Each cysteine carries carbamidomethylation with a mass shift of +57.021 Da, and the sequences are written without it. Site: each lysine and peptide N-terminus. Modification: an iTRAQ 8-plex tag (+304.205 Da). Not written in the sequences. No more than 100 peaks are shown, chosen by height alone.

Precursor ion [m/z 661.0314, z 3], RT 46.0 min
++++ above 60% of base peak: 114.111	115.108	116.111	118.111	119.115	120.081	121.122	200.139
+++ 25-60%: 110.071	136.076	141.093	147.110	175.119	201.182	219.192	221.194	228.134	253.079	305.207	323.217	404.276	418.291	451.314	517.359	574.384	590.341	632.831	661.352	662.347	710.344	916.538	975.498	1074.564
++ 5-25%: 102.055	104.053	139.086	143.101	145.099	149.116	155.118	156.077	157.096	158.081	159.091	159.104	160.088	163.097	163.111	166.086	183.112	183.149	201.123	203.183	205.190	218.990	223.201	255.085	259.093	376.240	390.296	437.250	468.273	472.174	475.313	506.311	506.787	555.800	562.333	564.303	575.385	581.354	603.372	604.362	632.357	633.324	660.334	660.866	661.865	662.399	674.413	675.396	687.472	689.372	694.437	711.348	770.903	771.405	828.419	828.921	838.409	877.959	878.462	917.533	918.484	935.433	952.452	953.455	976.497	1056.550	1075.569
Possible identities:
#1 LVGLNDLNQGTDYVR (prob. 90%)
PTMs: only the fixed ones | Chemical formula: C79[13C]7H141N24[15N]O28 | Calculated monoisotopic mass: 1980.0583 Da | Backbone bonds with an ion: 10 of 14 | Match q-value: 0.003 | Observed mass: 1980.072 Da
Peak identities: 114.111 = tag reporter | 118.111 = tag reporter | 115.108 = tag reporter | 116.111 = tag reporter | 121.122 = tag reporter | 119.115 = tag reporter | 175.119 = y1 | 418.291 = b1 | 136.076 = Y immonium | 710.344 = y6 | 574.384 = b3 | 517.359 = b2 | 916.538 = b6 | 952.452 = y8 | 437.250 = y3 | 711.348 = y6 13C | 687.472 = b4 | 575.385 = b3 13C | 838.409 = y7 | 953.455 = y8 13C | 935.433 = y8-NH3 | 390.296 = a1

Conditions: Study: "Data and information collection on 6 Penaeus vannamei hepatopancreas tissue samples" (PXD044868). Sample: Penaeus vannamei. Experimental condition: material: hepatopancreas; treatment: white spot syndrome virus infection; time: 12 h post infection. Enzymatic digestion was performed using trypsin. Data acquired on Q Exactive HF.